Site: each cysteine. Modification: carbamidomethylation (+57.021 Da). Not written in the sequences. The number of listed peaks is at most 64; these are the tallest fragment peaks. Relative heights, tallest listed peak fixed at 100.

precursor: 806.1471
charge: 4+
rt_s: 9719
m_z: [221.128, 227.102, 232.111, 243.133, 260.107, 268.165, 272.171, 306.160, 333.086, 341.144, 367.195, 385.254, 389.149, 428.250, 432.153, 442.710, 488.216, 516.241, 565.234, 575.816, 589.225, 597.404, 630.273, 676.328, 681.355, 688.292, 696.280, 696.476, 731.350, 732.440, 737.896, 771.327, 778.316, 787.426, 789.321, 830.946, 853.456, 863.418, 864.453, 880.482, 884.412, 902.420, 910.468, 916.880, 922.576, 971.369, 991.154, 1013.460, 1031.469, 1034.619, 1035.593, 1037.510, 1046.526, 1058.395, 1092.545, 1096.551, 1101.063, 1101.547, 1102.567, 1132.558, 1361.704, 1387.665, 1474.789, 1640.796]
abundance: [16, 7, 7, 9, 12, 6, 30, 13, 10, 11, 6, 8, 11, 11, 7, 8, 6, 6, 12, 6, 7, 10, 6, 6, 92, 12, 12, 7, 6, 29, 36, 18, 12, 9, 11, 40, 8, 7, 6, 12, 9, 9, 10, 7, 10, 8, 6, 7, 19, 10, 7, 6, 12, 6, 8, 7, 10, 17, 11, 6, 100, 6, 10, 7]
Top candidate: VCIDAETLEVGDCVSVIPDDSSKPLYLAR
Conf.: 0.90
Next best: n/a
Formula: C138H225N35O49S2
Calculated mass: 3220.5632 Da
Error: -1.2 ppm
Share of listed intensity explained: 57%
Cleavages seen: 12 of 28
Source protein: DNA (cytosine-5)-methyltransferase 1 (DNMT1, P26358)
Position in protein: 750-778
Protein's organism: Homo sapiens
Measured neutral mass: 3220.559 Da
Peak annotations:
232.111  a2
243.133  internal-LE
260.107  b2
333.086  internal-GDC
389.149  internal-CID
432.153  internal-VGDC
488.216  b4
630.273  internal-PDDSSK
681.355  y12++
688.292  b6
732.440  y6
737.896  y13++
771.327  b7-H2O
787.426  y14++
830.946  y15++
880.482  y16++
884.412  b8-H2O
902.420  b8
1013.460  b9-H2O
1031.469  b9
1037.510  y19-H2O++
1046.526  y19++
1361.704  y12
1474.789  y13

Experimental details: Origin (species): Homo sapiens. The sample: strain: K562; treatment: none (nuclear proteome); extract: nuclear extract, FASP digest; method: label-free, SAX fractionation; fraction: SAX pH 3. Protease for the digest: trypsin. Fragmentation technique: HCD.